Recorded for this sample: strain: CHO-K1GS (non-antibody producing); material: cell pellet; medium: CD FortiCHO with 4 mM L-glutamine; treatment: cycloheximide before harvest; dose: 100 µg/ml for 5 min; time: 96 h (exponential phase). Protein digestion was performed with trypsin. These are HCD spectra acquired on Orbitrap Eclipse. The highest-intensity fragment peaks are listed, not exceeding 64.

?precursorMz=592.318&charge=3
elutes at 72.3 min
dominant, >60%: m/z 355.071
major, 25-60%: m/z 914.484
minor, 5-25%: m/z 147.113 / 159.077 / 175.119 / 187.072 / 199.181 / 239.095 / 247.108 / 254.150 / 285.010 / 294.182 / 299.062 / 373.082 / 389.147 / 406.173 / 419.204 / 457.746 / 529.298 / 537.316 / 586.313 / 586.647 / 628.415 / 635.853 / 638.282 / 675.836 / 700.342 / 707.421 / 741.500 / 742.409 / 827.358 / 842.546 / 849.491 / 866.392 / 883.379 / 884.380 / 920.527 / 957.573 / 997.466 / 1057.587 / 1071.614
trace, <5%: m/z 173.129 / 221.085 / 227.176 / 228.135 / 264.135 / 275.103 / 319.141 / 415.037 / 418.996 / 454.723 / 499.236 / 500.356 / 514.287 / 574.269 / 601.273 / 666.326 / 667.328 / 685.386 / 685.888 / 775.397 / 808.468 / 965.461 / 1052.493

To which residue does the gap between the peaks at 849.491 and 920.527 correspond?
The match is alanine (A): gap 71.036, residue mass 71.037.

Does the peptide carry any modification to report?
No, nothing to report.

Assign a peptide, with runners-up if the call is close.
1. QYNVNVHAPTMLIFK (99%)

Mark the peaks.
147.113 [y1 +K]; 294.182 [y2 +F]; 849.491 [y7]; 920.527 [y8 +A]; 1057.587 [y9 +H]; 529.298 [y9 2+]; 635.853 [y11 2+ +NV]; 685.386 [y12 2+ +V]; 742.409 [y13 2+ +N]; 406.173 [b3 +QYN]; 275.103 [b2-NH3]; 389.147 [b3-NH3]; 601.273 [b5-H2O]; 700.342 [b6-H2O]; 419.204 [b7-H2O 2+]; 454.723 [b8-H2O 2+]; 675.836 [b12-H2O 2+]; 264.135 [a2]; 586.313 [precursor-H2O 3+]; 586.647 [precursor-H2O 3+ isotope]; 685.888 [y12 2+ isotope]
Likely interfering peptide: LNDTIQLLVR, 2+, precursor 592.86. Ions: 175.119 [y1]; 228.135 [b2]; 500.356 [y4]; 628.415 [y5]; 741.500 [y6]; 842.546 [y7]; 957.573 [y8]; 1071.614 [y9]